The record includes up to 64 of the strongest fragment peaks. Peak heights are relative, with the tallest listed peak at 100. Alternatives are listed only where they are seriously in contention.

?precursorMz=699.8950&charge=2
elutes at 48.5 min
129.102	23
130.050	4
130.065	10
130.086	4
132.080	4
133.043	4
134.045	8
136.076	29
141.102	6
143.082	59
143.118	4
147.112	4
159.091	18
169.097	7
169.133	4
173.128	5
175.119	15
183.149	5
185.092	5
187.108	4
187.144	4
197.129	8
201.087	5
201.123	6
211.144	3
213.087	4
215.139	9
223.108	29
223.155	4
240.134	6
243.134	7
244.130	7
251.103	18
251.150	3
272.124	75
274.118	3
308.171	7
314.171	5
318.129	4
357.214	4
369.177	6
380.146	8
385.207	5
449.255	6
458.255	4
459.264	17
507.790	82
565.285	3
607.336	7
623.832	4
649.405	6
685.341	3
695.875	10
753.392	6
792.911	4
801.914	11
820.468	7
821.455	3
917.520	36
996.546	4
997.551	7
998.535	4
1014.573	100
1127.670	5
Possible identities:
1. AAELPPGNYRLVV	confident, 99%
Modified residues: none; Precursor mass error: +6.2 ppm; Matched intensity: 61%; Species: Homo sapiens; Observed mass: 1397.775 Da; Peptide ends: one end was not made by the enzyme; Order not shown by the fragments: G7-N8, Y9-V13
Fragment ions:
649.405,y5
820.468,y7
917.520,y8
459.264,y8^2
1014.573,y9
507.790,y9^2
143.082,b2
272.124,b3
385.207,b4
997.551,y9-NH3
244.130,a3
357.214,a4
183.149,internal LP-CO
201.087,internal AE
211.144,internal LP
215.139,internal EL-CO
243.134,internal EL
314.171,internal AEL
685.341,internal PPGNYR
136.076,imm Y

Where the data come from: The sample is from Homo sapiens. Digested with trypsin. The measurements used Q Exactive as the mass spectrometer and HCD for fragmentation.